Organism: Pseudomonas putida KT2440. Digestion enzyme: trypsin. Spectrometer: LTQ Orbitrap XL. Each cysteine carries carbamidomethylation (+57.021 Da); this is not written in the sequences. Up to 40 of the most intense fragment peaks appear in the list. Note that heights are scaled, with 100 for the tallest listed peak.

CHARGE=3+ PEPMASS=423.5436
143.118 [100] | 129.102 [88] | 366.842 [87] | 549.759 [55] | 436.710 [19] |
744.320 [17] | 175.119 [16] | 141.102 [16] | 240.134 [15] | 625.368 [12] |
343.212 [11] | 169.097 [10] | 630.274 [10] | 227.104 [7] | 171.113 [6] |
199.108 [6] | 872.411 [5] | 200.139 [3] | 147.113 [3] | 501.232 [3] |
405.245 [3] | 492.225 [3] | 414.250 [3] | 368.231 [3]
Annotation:
* 143.118 = a2
* 366.842 = y9+++
* 549.759 = y9++
* 436.710 = y7++
* 744.320 = y6
* 175.119 = y1
* 630.274 = y5
* 227.104 = int PE
* 171.113 = b2
* 199.108 = int PE-CO
* 872.411 = y7
* 501.232 = y8++
* 492.225 = y8-H2O++
What it could be: {"GIPEKNASCHR": "firm, 99%"}
Modified residues: only the fixed ones
Theoretical neutral mass: 1267.6092 Da
Explained intensity: 67%
Backbone bonds with an ion: 6 of 10
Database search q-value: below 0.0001
From protein: D-3-phosphoglycerate dehydrogenase (serA, Q88CM5)
Measured neutral mass: 1267.609 Da